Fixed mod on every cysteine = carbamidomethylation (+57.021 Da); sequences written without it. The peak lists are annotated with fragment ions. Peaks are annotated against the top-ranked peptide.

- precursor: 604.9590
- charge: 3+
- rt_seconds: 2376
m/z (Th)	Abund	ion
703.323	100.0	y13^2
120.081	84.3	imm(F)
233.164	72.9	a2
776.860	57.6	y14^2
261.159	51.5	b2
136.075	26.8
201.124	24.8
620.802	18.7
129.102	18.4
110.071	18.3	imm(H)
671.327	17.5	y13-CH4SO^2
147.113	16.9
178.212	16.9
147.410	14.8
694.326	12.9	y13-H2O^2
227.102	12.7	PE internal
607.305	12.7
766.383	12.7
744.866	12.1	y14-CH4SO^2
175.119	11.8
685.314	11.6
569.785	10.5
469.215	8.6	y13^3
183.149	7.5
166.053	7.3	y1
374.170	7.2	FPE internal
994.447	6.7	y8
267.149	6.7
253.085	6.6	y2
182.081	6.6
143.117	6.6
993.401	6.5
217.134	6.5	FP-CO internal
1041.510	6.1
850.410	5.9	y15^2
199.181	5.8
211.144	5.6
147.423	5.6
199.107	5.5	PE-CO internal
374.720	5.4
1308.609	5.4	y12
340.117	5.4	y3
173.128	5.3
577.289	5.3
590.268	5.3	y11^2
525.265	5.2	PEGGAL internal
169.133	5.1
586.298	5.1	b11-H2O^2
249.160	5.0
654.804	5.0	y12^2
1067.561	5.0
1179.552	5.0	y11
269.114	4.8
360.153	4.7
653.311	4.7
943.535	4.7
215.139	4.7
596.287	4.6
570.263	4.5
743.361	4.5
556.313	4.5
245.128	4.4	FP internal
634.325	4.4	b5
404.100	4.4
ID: LFFPEGGALKEHFSSM[+15.9949]
ID confidence: almost certain
Theoretical neutral mass: 1811.8553 Da | Precursor error: -0.0 ppm | Explained intensity: 62% | Precursor neutral mass: 1811.855 Da | Specificity: one end was not made by the enzyme

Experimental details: Experimental condition: run type: standard; material: synthetic tryptic peptide pool. How were the spectra acquired? On Orbitrap Fusion ETD, using HCD. Material: synthetic peptides.